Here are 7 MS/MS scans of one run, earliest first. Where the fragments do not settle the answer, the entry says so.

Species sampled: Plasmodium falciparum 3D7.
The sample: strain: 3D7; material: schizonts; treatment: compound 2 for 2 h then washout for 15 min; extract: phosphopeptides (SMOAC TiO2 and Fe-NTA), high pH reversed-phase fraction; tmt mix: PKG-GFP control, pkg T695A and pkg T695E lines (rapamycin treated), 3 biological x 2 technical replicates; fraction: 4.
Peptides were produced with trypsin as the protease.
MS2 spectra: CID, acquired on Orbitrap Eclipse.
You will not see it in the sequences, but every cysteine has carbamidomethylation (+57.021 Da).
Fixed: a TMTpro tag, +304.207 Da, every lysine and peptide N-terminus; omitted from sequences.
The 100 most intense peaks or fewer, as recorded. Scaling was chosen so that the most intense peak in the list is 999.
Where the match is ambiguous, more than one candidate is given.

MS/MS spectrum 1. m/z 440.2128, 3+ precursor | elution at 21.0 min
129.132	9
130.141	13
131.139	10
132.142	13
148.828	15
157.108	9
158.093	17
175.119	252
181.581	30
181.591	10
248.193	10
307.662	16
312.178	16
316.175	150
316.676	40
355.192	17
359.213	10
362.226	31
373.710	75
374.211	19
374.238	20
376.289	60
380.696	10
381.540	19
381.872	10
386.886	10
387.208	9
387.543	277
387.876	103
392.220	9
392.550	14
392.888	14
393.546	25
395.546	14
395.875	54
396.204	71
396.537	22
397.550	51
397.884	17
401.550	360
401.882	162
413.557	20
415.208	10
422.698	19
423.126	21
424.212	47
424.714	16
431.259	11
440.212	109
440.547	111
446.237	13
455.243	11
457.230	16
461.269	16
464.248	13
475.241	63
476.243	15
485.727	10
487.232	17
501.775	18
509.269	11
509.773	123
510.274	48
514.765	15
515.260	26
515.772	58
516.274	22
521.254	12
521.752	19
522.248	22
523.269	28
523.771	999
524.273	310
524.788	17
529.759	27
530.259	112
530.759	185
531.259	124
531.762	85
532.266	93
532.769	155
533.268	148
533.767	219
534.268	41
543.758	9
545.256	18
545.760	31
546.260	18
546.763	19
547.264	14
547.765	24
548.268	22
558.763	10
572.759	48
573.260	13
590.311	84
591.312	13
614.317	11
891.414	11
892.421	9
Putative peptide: S[+79.9663]SERYHR [good]; or SS[+79.9663]ERYHR [speculative]
From protein: U1 snRNP-associated protein, putative (PF3D7_1452700, Q8IKU9)
Ions assigned, taking the likeliest candidate: b6-H3PO4(2+) = 523.77, b6-H3PO4(2+)+i = 524.27, y1 = 175.12, y4(2+) = 316.18, precursor(3+)+i = 440.55, precursor(3+) = 440.21, b3-H3PO4 = 590.31, b4-H3PO4(2+) = 373.71, y3 = 475.24, b6(2+) = 572.76, y6(2+) = 424.21, y4(2+)+i = 316.68, b4(2+) = 422.70, b4-H3PO4(2+)+i = 374.21, y1-NH3 = 158.09, y4-NH3(2+) = 307.66, y2 = 312.18, y3-H2O = 457.23, b2-H3PO4 = 461.27, y6(2+)+i = 424.71, y3+i = 476.24, reporter = 132.14, reporter = 130.14, b6(2+)+i = 573.26, b3-H3PO4+i = 591.31, y4-NH3 = 614.32, b5-H3PO4(2+) = 455.24, y5(2+) = 380.70, y6-H2O(2+) = 415.21, reporter = 131.14, y1-H2O = 157.11, reporter = 129.13

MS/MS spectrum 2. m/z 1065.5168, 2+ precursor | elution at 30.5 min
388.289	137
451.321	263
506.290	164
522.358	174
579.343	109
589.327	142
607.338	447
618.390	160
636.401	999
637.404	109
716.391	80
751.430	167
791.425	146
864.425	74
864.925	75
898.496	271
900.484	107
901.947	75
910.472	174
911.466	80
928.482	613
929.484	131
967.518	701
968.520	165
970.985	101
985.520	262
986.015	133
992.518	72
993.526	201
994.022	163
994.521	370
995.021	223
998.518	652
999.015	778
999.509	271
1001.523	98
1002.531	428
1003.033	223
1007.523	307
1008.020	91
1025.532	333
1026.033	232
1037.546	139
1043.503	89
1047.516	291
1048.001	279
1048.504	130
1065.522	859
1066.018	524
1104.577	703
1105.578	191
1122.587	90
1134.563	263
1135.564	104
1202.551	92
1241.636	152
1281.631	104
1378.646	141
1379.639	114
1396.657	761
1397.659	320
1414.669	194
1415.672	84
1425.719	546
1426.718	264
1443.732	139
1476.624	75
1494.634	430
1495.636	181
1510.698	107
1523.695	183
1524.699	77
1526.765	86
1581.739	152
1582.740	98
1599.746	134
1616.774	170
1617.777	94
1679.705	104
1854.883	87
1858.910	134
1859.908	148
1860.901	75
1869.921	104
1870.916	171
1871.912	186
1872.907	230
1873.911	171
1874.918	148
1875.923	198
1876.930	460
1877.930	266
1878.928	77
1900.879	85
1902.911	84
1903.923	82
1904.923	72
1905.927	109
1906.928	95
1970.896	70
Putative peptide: SNTPSHHS[+79.9663]FDNAK [firm]
From protein: GYF domain-containing protein (PF3D7_0604500, C6KSP3)
Ions assigned: y3 = 636.40, precursor(2+) = 1065.52, b10-H3PO4 = 1396.66, y7-H3PO4 = 1104.58, y6-H3PO4 = 967.52, b6 = 928.48, y10-H3PO4 = 1425.72, precursor(2+)+i = 1066.02, b3 = 607.34, b10 = 1494.63, b10-H3PO4+i = 1397.66, y5 = 898.50, y10-H3PO4+i = 1426.72, y1 = 451.32, b8-H3PO4 = 1134.56, y7-H3PO4+i = 1105.58, y10 = 1523.70, b10+i = 1495.64, b6-H2O = 910.47, y2 = 522.36, y4 = 751.43, y6-H3PO4+i = 968.52, b2 = 506.29, y3-H2O = 618.39, y8-H3PO4 = 1241.64, b12-H3PO4 = 1581.74, b5 = 791.43, b3-H2O = 589.33, b6+i = 929.48, y3+i = 637.40, a3 = 579.34, a6 = 900.48, b11-H3PO4 = 1510.70, b9-H3PO4 = 1281.63, b8-H3PO4+i = 1135.56, b12 = 1679.71, b12-H3PO4+i = 1582.74, y7 = 1202.55, y11-H3PO4 = 1526.77, y10+i = 1524.70, b10-H2O = 1476.62

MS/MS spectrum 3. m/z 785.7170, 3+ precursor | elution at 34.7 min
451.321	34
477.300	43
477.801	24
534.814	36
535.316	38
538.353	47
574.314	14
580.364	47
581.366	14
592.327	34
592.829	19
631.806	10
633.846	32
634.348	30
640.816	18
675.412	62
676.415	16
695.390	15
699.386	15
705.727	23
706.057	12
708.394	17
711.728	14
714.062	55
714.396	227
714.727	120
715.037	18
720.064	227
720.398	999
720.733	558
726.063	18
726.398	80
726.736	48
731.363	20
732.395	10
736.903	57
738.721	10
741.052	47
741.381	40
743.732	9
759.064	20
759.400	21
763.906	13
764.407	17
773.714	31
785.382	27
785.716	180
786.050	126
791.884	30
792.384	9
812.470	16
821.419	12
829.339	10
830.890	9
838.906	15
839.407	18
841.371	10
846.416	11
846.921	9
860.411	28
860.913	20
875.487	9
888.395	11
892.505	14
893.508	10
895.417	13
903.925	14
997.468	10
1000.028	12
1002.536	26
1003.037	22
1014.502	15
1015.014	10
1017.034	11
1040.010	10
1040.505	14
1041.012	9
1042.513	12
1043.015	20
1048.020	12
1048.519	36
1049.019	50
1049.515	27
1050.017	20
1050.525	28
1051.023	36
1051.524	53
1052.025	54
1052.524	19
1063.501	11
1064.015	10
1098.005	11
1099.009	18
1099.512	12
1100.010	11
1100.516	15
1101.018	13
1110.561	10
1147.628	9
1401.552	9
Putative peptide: NQS[+79.9663]DEHISTFHHSK [good]
From protein: Chloroquine resistance marker protein (PF3D7_1343800, C0H5G6)
Ions assigned: precursor(3+) = 785.72, precursor(3+)+i = 786.05, y3 = 675.41, y2 = 538.35, y1 = 451.32, b11-H3PO4(2+) = 791.88, b5-H3PO4 = 860.41, b4-H3PO4 = 731.36, y10(2+)+i = 764.41, y4 = 812.47, y3+i = 676.42, y9(2+) = 699.39, b13-H3PO4(2+) = 903.93, y7(2+) = 574.31, y10(2+) = 763.91, y11(2+) = 821.42, b4 = 829.34, b7-H3PO4 = 1110.56, b6-H3PO4 = 997.47, b11-H3PO4(2+)+i = 792.38, y7 = 1147.63

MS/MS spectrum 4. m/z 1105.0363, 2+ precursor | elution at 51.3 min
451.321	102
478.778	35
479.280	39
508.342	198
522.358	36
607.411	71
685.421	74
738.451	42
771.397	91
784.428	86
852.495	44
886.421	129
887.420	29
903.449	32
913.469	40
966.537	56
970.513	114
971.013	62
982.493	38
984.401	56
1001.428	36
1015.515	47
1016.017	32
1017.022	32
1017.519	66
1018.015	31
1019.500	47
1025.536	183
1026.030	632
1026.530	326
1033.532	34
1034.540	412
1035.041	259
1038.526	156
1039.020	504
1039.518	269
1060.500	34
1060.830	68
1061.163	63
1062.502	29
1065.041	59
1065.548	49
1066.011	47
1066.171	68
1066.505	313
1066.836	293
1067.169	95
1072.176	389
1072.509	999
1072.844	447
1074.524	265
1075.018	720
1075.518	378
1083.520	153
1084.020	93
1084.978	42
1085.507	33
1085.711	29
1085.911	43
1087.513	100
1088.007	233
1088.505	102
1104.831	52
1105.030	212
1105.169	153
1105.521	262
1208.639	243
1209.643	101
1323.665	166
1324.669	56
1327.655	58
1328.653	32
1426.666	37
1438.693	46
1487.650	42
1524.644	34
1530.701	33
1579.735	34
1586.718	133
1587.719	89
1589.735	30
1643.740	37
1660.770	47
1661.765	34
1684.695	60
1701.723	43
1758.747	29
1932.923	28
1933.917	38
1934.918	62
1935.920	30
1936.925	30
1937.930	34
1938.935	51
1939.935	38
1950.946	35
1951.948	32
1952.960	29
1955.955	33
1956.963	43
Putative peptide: VQHDES[+79.9663]CANVYAK [good]
From protein: Kelch domain-containing protein, putative (PF3D7_1468100, Q8IKF6)
Ions assigned: precursor(2+) = 1105.03, y1 = 451.32, b4 = 784.43, y3 = 685.42, y9-H3PO4 = 1327.66, b12-H3PO4 = 1660.77, b5 = 913.47, b6-H3PO4 = 982.49, b10-H3PO4 = 1426.67, y2 = 522.36, b12-H3PO4+i = 1661.77, b10 = 1524.64, y9-H3PO4+i = 1328.65, b11-H3PO4 = 1589.74, b12 = 1758.75

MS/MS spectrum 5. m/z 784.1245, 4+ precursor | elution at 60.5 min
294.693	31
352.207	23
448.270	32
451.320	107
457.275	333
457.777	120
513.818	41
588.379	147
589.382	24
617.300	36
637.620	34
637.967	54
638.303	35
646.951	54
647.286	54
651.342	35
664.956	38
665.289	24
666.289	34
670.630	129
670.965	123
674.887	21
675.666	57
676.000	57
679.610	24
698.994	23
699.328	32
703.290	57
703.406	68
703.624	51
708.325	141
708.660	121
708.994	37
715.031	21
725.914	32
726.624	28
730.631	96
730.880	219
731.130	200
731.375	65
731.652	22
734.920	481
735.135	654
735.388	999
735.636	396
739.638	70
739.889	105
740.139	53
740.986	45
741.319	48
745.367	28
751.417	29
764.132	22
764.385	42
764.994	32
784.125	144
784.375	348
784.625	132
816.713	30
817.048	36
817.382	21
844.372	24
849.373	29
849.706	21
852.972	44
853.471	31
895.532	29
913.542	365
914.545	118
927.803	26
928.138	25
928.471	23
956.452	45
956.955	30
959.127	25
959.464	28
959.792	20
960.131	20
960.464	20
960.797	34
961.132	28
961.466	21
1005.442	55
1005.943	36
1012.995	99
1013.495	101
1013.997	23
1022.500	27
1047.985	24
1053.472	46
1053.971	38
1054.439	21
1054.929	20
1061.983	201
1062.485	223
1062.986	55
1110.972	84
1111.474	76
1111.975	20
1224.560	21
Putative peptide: YNS[+79.9663]NERNS[+79.9663]NLENHAIPIDHK [good]; or Y[+79.9663]NSNERNS[+79.9663]NLENHAIPIDHK [speculative]
From protein: Putative E3 ubiquitin-protein ligase protein PFF1365c (PFF1365c, C6KTB7)
Ions assigned, taking the likeliest candidate: y5 = 913.54, precursor(4+)+i = 784.38, y5(2+) = 457.28, b15-H3PO4(2+)+i = 1062.49, b15-H3PO4(2+) = 1061.98, y2 = 588.38, precursor(4+) = 784.13, precursor(4+)+2i = 784.63, y5(2+)+i = 457.78, y5+i = 914.55, y1 = 451.32, b15(2+) = 1110.97, b15(2+)+i = 1111.47, y3 = 703.41, b14(3+) = 703.29, b14-H3PO4(2+) = 1005.44, b15-H3PO4(2+)+2i = 1062.99, b14(3+)+i = 703.62, b15(3+)+i = 741.32, b15(3+) = 740.99, y12(2+) = 852.97, y6(2+) = 513.82, b14-H3PO4(2+)+i = 1005.94, b3-H3PO4 = 651.34, b8-H3PO4(2+) = 666.29, y5-H2O(2+) = 448.27, y2(2+) = 294.69, y12(2+)+i = 853.47, y5-H2O = 895.53, b18(3+) = 849.37, y2+i = 589.38, b11-H3PO4(2+) = 844.37, b13(3+) = 679.61, y3(2+) = 352.21, b18(3+)+i = 849.71, b14(2+) = 1054.44, b18-H3PO4(2+) = 1224.56, y9(2+) = 674.89, b15(2+)+2i = 1111.98

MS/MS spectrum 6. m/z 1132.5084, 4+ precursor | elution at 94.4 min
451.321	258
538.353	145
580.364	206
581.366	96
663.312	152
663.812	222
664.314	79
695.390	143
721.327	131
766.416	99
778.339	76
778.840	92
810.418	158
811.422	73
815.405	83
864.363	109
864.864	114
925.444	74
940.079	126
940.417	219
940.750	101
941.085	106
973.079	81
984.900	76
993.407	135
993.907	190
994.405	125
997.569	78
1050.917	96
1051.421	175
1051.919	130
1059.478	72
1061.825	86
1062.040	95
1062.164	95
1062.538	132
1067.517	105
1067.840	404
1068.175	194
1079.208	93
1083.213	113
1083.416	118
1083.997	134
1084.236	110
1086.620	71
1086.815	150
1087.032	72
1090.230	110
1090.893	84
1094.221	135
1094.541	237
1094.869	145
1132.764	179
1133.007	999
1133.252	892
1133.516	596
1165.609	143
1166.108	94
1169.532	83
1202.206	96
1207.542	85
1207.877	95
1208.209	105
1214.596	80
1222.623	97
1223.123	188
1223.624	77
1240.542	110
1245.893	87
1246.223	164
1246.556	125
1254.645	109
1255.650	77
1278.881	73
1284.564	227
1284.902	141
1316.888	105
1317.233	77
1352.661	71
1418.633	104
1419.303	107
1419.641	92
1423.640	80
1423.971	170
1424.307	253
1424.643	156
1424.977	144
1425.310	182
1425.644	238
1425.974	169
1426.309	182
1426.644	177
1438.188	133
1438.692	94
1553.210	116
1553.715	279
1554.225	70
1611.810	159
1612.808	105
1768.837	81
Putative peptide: EINTISYELEDTKS[+79.9663]DDEEGDDDERDDDDEK [tentative]; or EINTISY[+79.9663]ELEDTKSDDEEGDDDERDDDDEK [tentative]; or EINTISYELEDT[+79.9663]KSDDEEGDDDERDDDDEK [speculative]
From protein: FACT complex subunit (PF3D7_0517400, Q8I3T4)
Ions assigned, taking the likeliest candidate: y1 = 451.32, y8(2+)+i = 663.81, y2 = 580.36, y14(2+)+i = 993.91, b16-H3PO4(2+)+i = 1223.12, y15(2+)+i = 1051.42, b11 = 1611.81, y4 = 810.42, y8(2+) = 663.31, y3 = 695.39, y14(2+) = 993.41, y15(2+)+2i = 1051.92, y14(2+)+2i = 994.41, y12(2+)+i = 864.86, y12(2+) = 864.36, b8 = 1254.65, b11+i = 1612.81, b16-H3PO4(2+) = 1222.62, y2+i = 581.37, y15(2+) = 1050.92, y10(2+)+i = 778.84, y8(2+)+2i = 664.31, b8+i = 1255.65, b16-H3PO4(2+)+2i = 1223.62, y14-NH3(2+) = 984.90, y10(2+) = 778.34, y5 = 925.44, y4+i = 811.42

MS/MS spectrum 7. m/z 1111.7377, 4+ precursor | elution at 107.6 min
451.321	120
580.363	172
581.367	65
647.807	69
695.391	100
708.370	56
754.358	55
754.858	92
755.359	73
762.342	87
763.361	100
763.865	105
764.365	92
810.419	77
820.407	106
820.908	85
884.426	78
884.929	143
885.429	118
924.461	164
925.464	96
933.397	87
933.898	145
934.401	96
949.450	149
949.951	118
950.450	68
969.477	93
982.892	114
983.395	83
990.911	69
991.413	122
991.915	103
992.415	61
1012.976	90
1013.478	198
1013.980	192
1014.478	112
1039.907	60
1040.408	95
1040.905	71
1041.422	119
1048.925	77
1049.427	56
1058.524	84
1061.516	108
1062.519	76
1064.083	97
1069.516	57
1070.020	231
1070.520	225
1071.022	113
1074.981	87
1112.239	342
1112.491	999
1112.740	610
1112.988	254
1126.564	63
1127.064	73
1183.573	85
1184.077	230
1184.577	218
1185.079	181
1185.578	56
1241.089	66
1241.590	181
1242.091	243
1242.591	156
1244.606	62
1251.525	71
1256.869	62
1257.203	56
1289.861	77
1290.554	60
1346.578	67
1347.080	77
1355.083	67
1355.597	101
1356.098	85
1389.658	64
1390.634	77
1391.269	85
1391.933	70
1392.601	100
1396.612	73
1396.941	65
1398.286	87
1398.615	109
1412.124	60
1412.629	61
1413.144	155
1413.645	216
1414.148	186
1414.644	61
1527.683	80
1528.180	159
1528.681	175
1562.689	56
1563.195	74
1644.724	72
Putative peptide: NMASFNFQGSHIEEQILDDNNDNDS[+79.9663]YHNDDEK [firm]
From protein: Zinc finger protein, putative (PF3D7_1458600, Q8IKP5)
Ions assigned: b19(2+)+2i = 1242.09, b18(2+)+i = 1184.08, b18(2+)+2i = 1184.58, b15(2+)+i = 1013.48, b15(2+)+2i = 1013.98, b18(2+)+3i = 1185.08, b19(2+)+i = 1241.59, y2 = 580.36, y5 = 924.46, b19(2+)+3i = 1242.59, y13-H3PO4(2+)+i = 933.90, b13(2+)+i = 884.93, y14-H3PO4(2+)+i = 991.41, y1 = 451.32, b13(2+)+2i = 885.43, b15(2+)+3i = 1014.48, y6 = 1061.52, b11(2+)+i = 763.87, y14-H3PO4(2+)+2i = 991.92, y3 = 695.39, b11(2+) = 763.36, y5+i = 925.46, y13-H3PO4(2+)+2i = 934.40, y14(2+)+i = 1040.41, b6 = 969.48, b11-NH3(2+) = 754.86, b11(2+)+2i = 764.37, b15(2+) = 1012.98, y13-H3PO4(2+) = 933.40, b18(2+) = 1183.57, b13(2+) = 884.43, y4 = 810.42, y6+i = 1062.52, b11-NH3(2+)+i = 755.36, y14(2+)+2i = 1040.91, y14-H3PO4(2+) = 990.91, b19(2+) = 1241.09, y2+i = 581.37, b8 = 1244.61, y14-H3PO4(2+)+3i = 992.42, y14(2+) = 1039.91, b16(2+) = 1069.52, b4 = 708.37, b11-H2O(2+) = 754.36